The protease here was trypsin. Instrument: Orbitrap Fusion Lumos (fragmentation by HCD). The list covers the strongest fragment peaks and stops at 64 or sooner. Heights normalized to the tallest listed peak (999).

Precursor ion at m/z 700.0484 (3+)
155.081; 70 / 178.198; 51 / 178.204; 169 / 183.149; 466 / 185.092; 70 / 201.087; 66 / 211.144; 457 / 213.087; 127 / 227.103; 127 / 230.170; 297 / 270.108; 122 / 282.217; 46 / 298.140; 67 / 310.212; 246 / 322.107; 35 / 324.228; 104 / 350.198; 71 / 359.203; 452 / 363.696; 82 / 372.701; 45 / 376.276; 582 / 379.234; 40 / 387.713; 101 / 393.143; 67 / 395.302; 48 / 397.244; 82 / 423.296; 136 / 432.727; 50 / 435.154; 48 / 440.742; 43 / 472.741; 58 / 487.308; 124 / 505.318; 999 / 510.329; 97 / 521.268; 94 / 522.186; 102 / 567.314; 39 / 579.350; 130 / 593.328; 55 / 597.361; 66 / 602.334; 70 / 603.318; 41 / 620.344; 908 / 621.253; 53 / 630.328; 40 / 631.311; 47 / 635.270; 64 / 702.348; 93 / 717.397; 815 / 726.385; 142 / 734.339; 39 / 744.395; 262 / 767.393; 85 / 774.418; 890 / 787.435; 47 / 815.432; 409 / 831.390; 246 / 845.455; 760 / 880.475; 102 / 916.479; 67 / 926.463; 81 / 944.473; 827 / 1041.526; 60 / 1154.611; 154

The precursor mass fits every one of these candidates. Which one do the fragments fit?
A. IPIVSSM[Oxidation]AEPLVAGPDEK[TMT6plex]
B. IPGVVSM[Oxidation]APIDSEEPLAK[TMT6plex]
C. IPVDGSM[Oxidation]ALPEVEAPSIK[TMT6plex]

Candidate A, IPIVSSM[Oxidation]AEPLVAGPDEK[TMT6plex].

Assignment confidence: 95%
Matched peaks: 155.08 int. GP; 183.15 a2; 185.09 int. PD-28; 201.09 int. AE; 211.14 b2; 213.09 int. PD; 227.10 int. EP; 230.17 intact tag; 270.11 int. GPD; 298.14 int. AEP; 310.21 int. PIV; 322.11 int. SSM[Oxidation]; 324.23 b3; 350.20 y4-18^2; 359.20 y4^2; 376.28 y1; 387.71 y5^2; 393.14 int. SSM[Oxidation]A; 395.30 a4; 397.24 int. PIVS; 423.30 b4; 435.15 int. SM[Oxidation]AE; 487.31 y2-18; 505.32 y2; 510.33 b5; 579.35 b6-18; 597.36 b6; 602.33 y3-18; 603.32 y3-17; 620.34 y3; 631.31 int. PIVSSM[Oxidation]; 717.40 y4; 726.39 b7-18; 744.40 b7; 774.42 y5; 787.44 a8; 815.43 b8; 845.46 y6; 880.48 b9-64; 916.48 a9; 926.46 b9-18; 944.47 b9; 1041.53 b10; 1154.61 b11